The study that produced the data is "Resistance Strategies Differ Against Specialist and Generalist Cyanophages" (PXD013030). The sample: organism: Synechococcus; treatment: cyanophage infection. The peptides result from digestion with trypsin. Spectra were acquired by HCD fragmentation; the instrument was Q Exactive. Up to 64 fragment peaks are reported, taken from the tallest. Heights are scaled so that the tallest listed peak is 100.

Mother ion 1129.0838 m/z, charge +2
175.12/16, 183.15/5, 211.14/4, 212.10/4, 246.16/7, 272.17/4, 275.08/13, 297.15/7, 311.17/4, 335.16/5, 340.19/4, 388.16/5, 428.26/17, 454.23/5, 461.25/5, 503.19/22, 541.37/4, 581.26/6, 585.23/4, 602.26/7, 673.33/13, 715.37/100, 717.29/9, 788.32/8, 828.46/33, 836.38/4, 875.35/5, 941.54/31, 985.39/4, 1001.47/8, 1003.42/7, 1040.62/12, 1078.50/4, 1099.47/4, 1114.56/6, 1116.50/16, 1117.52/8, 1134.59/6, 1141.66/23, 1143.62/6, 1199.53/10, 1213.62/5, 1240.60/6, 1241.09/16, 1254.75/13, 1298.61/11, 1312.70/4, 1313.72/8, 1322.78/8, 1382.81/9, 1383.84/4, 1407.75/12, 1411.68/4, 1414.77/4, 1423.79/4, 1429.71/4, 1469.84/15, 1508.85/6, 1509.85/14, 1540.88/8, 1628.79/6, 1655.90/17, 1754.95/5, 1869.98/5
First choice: (+57.02)-GC(+57.02)LDVDASQLTVLLPQSLDR 0.80
Precursor neutral mass: 2256.153 Da
Identified fragments:
175.12 y1
183.15 internal-LP-CO
211.14 internal-LP
275.08 b2
388.16 b3
503.19 b4
602.26 b5
715.37 y6
717.29 b6
788.32 b7
828.46 y7
875.35 b8
941.54 y8
1003.42 b9
1040.62 y9
1099.47 b10-NH3
1116.50 b10
1141.66 y10
1199.53 b11-H2O
1254.75 y11
1298.61 b12-H2O
1382.81 y12
1411.68 b13-H2O
1429.71 b13
1469.84 y13
1540.88 y14
1655.90 y15
1754.95 y16
1869.98 y17